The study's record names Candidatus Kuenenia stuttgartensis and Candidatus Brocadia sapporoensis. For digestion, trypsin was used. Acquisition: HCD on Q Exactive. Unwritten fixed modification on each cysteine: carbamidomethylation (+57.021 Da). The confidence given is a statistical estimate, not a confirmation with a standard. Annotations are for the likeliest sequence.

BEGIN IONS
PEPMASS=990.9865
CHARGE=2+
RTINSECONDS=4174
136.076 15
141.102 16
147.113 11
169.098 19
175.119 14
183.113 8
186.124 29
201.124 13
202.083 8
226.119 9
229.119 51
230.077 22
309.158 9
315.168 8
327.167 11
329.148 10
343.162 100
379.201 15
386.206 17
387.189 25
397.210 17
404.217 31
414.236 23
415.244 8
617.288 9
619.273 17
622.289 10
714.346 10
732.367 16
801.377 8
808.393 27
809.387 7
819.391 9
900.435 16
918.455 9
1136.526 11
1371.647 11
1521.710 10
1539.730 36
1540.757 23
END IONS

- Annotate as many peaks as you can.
  147.113 -> y1 +K, 404.217 -> y3 +QE, 622.289 -> y4 +W[Dioxidation], 808.393 -> y6 +SV, 1371.647 -> y11, 1539.730 -> y13 +PA, 229.119 -> b2 +ID, 343.162 -> b3 +N, 386.206 -> y3-H2O, 387.189 -> y3-NH3, 1521.710 -> y13-H2O, 201.124 -> a2, 315.168 -> a3, 141.102 -> int PA-CO, 169.098 -> int PA, 202.083 -> int DN-CO, 226.119 -> int PAG, 230.077 -> int DN, 327.167 -> int PAGT, 329.148 -> int DNV, 619.273 -> int PAGTYE, 136.076 -> immonium Y

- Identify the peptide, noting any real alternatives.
  - IDNVPAGTYEISVW[Dioxidation]QEK, fairly confident, 90%

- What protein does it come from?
  Rhamnogalacturonan lyase domain-containing protein (kustd1713, Q1PZE4, Kuenenia stuttgartiensis), residues 211 to 227; number of other genes with the same peptide: 1.